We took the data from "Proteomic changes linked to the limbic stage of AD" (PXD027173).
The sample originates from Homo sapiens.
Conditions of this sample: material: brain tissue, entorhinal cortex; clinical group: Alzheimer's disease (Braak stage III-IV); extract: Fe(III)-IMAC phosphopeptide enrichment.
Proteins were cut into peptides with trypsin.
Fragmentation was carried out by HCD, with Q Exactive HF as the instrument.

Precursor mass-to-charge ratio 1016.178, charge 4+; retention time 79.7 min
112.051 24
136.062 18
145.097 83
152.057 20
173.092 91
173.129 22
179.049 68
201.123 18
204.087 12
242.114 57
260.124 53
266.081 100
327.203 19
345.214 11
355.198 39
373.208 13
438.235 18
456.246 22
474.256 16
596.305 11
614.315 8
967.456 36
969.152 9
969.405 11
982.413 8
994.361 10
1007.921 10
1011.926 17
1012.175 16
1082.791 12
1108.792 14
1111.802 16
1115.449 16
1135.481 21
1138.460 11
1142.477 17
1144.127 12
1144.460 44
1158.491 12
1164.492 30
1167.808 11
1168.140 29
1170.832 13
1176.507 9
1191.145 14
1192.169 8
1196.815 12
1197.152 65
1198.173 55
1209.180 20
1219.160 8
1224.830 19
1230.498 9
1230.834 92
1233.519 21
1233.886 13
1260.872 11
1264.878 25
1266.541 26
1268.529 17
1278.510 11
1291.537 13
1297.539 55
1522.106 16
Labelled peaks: y1 +C(cam) (179.05) | y2 +S (266.08) | y8 (994.36) | y11 +GQV (1278.51) | y31 3+ (1144.13) | y32 3+ +A (1167.81) | y33 3+ +S (1196.82) | y34 3+ +T (1230.50) | b2 +TA (173.09) | b3 +S (260.12) | b4 +L (373.21) | b5 +T (474.26) | b3-H2O (242.11) | b4-H2O (355.20) | b5-H2O (456.25) | b7-H2O (614.32) | a2 (145.10) | a4 (345.21) | parent-NH3 4+ (1011.93) | parent-NH3 4+ iso1 (1012.18) | y31 3+ iso1 (1144.46) | y32 3+ iso1 (1168.14)
Peptide: TASLTSAS(ph)SVDGSRPQAC(cam)THSESSEGLGQVN(deam)HTM(ox)EVSC(cam)
Confidence: 0.80
Neutral mass: 4060.683 Da